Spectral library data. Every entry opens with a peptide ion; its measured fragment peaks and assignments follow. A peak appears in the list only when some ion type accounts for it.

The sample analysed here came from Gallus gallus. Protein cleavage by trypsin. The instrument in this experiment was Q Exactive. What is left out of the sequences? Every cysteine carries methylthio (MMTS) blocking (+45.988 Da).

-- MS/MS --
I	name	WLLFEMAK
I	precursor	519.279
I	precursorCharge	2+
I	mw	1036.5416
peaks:
104.053 : 0.08 (imm. M)
120.081 : 0.56 (imm. F)
147.113 : 0.27 (y(1))
159.091 : 1.00 (imm. W)
218.150 : 0.17 (y(2))
272.176 : 0.60 (a(2))
332.129 : 0.07 (int EMA)
349.190 : 0.22 (y(3))
390.201 : 0.21 (int LFE)
408.160 : 0.08 (int FEM)
460.223 : 0.06 (y(4)-H2O)
478.232 : 0.08 (y(4))
503.286 : 0.06 (int LLFE)
738.386 : 0.38 (y(6))
851.466 : 0.20 (y(7))
Chance of being right: 99%

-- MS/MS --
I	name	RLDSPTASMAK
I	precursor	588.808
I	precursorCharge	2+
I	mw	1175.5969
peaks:
104.053 : 0.62 (imm. M)
130.087 : 0.72 (y(1)-NH3)
147.113 : 1.00 (y(1))
218.149 : 0.27 (y(2))
285.156 : 0.22 (b(5)^2)
362.193 : 0.13 (b(7)-H2O^2)
368.193 : 0.07 (b(3)-NH3)
385.222 : 0.22 (b(3))
472.249 : 0.09 (b(4))
579.799 : 0.11 (precursor-H2O^2)
670.354 : 0.09 (b(6))
741.391 : 0.16 (b(7))
810.414 : 0.17 (b(8)-H2O)
828.421 : 0.34 (b(8))
931.466 : 0.23 (a(9))
959.467 : 0.20 (b(9))
1002.500 : 0.22 (y(10)-H2O)
1030.494 : 0.16 (b(10))
Chance of being right: 99%